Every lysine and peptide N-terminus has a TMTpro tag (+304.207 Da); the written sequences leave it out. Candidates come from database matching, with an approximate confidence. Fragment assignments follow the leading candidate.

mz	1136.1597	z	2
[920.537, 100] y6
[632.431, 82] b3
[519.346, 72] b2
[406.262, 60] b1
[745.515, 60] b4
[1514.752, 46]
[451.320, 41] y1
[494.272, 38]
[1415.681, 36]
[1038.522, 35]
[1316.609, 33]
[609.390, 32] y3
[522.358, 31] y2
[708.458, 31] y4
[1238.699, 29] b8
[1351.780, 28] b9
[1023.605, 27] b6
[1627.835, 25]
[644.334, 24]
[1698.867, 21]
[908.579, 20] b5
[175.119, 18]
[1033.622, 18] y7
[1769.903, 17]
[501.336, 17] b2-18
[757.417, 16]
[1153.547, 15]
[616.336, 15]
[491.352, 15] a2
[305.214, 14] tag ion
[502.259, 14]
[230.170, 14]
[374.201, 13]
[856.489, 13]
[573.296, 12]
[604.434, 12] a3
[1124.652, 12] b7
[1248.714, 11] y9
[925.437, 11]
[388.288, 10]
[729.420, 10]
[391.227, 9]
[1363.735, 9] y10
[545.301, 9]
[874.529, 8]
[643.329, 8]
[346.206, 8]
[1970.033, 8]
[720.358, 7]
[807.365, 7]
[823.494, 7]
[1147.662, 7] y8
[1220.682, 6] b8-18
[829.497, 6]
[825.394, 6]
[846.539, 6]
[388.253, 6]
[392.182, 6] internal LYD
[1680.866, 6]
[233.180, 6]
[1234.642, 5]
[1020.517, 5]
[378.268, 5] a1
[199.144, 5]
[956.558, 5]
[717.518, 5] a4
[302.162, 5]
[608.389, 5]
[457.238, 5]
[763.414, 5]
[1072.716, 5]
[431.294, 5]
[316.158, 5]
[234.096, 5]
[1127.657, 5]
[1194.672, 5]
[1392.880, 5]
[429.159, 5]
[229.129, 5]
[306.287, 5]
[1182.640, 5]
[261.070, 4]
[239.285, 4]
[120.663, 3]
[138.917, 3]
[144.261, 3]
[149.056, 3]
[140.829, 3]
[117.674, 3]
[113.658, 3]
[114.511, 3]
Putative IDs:
* TIILYDTNLPDVSAK (99%)
Modifications: only the fixed ones
Chemical formula: C91[13C]14H173N19[15N]4O31
Calculated monoisotopic mass: 2270.3019 Da
Share of listed intensity explained: 53%
Cleavages seen: 13 of 14
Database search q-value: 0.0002
Species: Mus musculus
Measured neutral mass: 2270.305 Da
Stretches of unproven order: P10-D11

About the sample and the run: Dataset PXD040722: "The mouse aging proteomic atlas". Species of origin: Mus musculus. Recorded for this sample: strain: C57BL/6J; genotype: wild type; mixed in run: ages 6, 15, 24 and 30 months. Digested with trypsin. The mass spectrometer was Orbitrap Fusion Lumos.